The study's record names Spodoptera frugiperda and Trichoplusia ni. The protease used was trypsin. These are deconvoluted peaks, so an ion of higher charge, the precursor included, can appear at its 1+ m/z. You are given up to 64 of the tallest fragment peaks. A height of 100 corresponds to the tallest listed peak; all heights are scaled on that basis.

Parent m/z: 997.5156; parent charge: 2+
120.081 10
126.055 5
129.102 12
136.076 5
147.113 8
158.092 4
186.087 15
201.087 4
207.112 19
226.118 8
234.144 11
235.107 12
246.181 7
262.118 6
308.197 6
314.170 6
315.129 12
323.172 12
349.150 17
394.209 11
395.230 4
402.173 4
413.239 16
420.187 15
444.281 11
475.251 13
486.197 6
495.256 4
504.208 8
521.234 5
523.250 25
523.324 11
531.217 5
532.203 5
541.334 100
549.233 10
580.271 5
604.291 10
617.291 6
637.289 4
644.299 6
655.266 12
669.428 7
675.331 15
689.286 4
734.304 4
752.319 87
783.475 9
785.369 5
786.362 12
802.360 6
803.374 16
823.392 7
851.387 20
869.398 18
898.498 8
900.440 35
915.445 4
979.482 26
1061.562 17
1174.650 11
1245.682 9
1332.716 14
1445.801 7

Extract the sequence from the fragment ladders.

At charge 2+, a precursor m/z of 997.5156 gives a neutral mass of 1993.017 Da.

Start at 19.018 (water plus a proton) and follow the y series from the C-terminus:
y1 147.113: +128.095 = K
y2 234.144: +87.031 = S
y4 444.281: +210.137 = a gap that may be L/I + P (this step gives no order)
y5 541.334: +97.053 = P
y6 669.428: +128.094 = K
y7 783.475: +114.047 = N
y8 898.498: +115.023 = D
y9 1061.562: +163.064 = Y
y10 1174.650: +113.088 = L/I
y11 1245.682: +71.032 = A
y12 1332.716: +87.034 = S
y13 1445.801: +113.085 = L/I
Final y -> MH+: 548.22 = a gap, left open

The b series is read from the N-terminus and starts from a proton (1.007):
b2 235.107: +234.100 = a gap that may be A + Y, or F + S, or H + P (this step gives no order)
b3 349.150: +114.043 = N
b4 420.187: +71.037 = A
b5 549.233: +129.046 = E

What the steps support is [234.100]NAELSALYDNKP[210.137]SK; they leave the rest open. L = Leu or Ile.

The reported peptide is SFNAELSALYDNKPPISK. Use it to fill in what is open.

234.100 = SF (calculated 234.100)
210.137 = PI (calculated 210.137)
Peptide mass: 1993.016 Da (calculated).

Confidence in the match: confident
Peak labels:
y5 541.334
a2 207.112
b3 349.150
y9 1061.562
b4 420.187
internal-NA 186.087
y12 1332.716
y1-H2O 129.102
b2 235.107
internal-NAE 315.129
y4 444.281
y2 234.144
y5-H2O 523.324
y10 1174.650
Imm-F 120.081
b5 549.233
y7 783.475
y11 1245.682
y8 898.498
y1 147.113
y13 1445.801
y6 669.428
internal-FN 262.118
internal-PPI 308.197
b6-H2O 644.299
internal-AEL 314.170
b5-H2O 531.217
b5-NH3 532.203
a5 521.234
Imm-Y 136.076
b4-H2O 402.173
internal-NA-CO 158.092
internal-PPIS 395.230
internal-AE 201.087